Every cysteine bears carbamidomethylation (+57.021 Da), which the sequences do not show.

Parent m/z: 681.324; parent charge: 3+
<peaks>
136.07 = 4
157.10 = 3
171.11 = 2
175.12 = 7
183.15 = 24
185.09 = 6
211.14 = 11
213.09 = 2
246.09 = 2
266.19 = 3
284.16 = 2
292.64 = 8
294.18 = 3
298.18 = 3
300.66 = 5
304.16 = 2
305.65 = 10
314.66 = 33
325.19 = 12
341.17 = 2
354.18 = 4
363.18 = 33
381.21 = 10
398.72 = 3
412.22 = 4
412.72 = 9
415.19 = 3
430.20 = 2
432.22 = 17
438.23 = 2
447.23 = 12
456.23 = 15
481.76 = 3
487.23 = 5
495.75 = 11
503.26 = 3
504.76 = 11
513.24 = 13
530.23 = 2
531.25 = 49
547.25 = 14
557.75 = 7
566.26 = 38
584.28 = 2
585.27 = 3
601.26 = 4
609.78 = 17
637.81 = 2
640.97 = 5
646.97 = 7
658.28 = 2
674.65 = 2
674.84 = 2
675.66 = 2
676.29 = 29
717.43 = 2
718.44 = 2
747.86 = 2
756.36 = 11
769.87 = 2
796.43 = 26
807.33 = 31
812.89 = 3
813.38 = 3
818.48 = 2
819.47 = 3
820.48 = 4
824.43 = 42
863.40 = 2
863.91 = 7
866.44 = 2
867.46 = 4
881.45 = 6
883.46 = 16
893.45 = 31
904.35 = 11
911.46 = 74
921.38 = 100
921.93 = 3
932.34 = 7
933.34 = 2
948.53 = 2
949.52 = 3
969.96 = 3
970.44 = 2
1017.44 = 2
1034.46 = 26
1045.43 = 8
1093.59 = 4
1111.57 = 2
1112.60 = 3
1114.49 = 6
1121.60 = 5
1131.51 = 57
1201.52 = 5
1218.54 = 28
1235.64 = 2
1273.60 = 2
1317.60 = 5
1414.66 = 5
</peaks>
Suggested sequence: SRDATPPVSPINMEDQER (99%)
PTMs: none
Formula: C83H136N26O32S
Calculated monoisotopic mass: 2040.9535 Da
Share of listed intensity explained: 86%
Backbone bonds with an ion: 14 of 17
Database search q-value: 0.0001
Species: Homo sapiens
Measured neutral mass: 2040.950 Da
Fragment ions:
157.10  int. SP-CO
175.12  y1
183.15  int. PI-CO
185.09  int. SP
211.14  int. PI
246.09  int. NM
284.16  int. PVS
294.18  int. PPV
298.18  int. SPI
304.16  y2
305.65  b6-H2O 2+
314.66  b6 2+
325.19  int. PIN
354.18  b7-H2O 2+
363.18  b7 2+
381.21  int. PPVS
412.22  int. SPIN
412.72  b8 2+
415.19  y3-NH3
430.20  b4
432.22  y3
447.23  b9-H2O 2+
456.23  b9 2+
495.75  b10-H2O 2+
503.26  a5
504.76  b10 2+
513.24  b5-H2O
530.23  y4-NH3
531.25  b5
547.25  y4
557.75  y9-NH3 2+
566.26  y9 2+
585.27  int. PINME
601.26  y10-NH3 2+
609.78  y10 2+
658.28  y5-H2O
674.84  b13-H2O 2+
675.66  prec-NH3 3+
676.29  y5
756.36  y13 2+
796.43  a8
807.33  y6
824.43  b8
883.46  a9
893.45  b9-H2O
904.35  y7-NH3
911.46  b9
921.38  y7
1017.44  y8-NH3
1034.46  y8
1121.60  b11
1131.51  y9
1201.52  y10-NH3
1218.54  y10
1235.64  b12
1317.60  y11
1414.66  y12

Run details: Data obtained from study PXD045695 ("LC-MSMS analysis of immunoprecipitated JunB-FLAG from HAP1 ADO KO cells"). Sampled organism(s): Homo sapiens. The study asks whether N-terminal cysteine proteins are acetylated by NatA or oxidised by the oxygen-sensing enzyme ADO. Here, FLAG-tagged JunB was immunoprecipitated from ADO knockout HAP1 cells treated with control siRNA or siRNA against NAA10 or NAA20, with two biological replicates each. The JunB N-terminal acetylation status was then determined by LC-MS/MS. Conditions of this sample: strain: HAP1; material: cells; genotype: ADO knockout, transfected with JUNB-FLAG plasmid; health: chronic myelogenous leukemia derived cell line; treatment: non-targeting control siRNA; dose: 25 nM siRNA; medium: IMDM; extract: JUNB-FLAG immunoprecipitation (Flag-Trap), Arg-C digest. Peptides were fragmented with HCD and the spectra were recorded on Orbitrap Eclipse.